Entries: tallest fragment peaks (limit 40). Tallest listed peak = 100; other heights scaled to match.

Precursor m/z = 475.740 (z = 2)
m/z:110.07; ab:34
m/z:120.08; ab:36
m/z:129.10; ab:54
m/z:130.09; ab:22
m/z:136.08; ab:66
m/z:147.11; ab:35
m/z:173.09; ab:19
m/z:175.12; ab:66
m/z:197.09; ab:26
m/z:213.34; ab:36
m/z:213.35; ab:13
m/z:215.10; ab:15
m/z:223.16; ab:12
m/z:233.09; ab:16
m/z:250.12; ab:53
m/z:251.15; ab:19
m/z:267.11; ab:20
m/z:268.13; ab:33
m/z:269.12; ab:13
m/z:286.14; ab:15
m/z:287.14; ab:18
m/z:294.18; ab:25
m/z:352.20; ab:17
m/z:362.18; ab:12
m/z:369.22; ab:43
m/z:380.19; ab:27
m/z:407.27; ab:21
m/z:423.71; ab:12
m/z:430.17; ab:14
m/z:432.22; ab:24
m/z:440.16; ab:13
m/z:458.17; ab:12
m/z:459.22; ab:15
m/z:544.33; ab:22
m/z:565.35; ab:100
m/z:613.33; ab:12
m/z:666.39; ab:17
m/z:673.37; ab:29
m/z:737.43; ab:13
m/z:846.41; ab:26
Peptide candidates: {"NYEHLFK": "very strong, 99%"}
PTMs: none; Elemental formula: C45H63N11O12; Matched intensity: 42%; Precursor neutral mass: 949.465 Da
Fragment assignments:
  110.07 immonium H
  120.08 immonium F
  129.10 y1-H2O
  130.09 y1-NH3
  136.08 immonium Y
  147.11 y1
  250.12 a2
  294.18 y2
  362.18 EHL-H2O internal
  380.19 EHL internal
  407.27 y3
  430.17 YEH internal
  544.33 y4
  673.37 y5

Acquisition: Sample details: material: SDS-PAGE gel band of immunoprecipitate; treatment: immunoprecipitation with monoclonal antibody; extract: antibody pull-down, in-gel digest. Cleaved with trypsin. Fragmentation method: HCD.